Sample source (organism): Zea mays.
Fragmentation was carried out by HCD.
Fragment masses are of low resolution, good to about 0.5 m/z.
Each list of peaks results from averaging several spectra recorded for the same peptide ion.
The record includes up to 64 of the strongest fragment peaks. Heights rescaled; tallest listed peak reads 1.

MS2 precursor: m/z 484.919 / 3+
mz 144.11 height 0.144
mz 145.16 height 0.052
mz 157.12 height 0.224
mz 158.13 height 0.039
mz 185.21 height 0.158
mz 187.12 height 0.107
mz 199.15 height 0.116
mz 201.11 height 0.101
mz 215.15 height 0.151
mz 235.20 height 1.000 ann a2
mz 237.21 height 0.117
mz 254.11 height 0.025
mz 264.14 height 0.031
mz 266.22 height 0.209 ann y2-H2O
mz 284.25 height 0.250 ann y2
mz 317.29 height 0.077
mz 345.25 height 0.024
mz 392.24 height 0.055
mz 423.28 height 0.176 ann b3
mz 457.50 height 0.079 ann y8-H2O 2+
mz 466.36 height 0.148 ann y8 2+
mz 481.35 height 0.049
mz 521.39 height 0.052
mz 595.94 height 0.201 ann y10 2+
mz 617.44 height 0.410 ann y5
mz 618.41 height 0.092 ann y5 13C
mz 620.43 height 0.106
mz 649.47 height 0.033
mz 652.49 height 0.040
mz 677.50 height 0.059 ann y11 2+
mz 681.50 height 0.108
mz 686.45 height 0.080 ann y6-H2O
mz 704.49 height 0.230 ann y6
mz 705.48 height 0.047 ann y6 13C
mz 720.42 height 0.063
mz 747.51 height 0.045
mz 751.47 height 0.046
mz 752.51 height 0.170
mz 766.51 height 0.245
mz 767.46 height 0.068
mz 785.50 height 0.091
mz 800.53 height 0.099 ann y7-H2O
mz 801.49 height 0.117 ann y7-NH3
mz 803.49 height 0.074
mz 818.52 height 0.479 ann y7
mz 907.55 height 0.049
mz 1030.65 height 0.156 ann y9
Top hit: VYC[Carbamidomethyl]VLNSPHVHK (confidence 99%)
Mods: carbamidomethylation on C3 | Monoisotopic mass: 1451.7344 Da | Residues the ladder does not order: P8-V10, H11-K12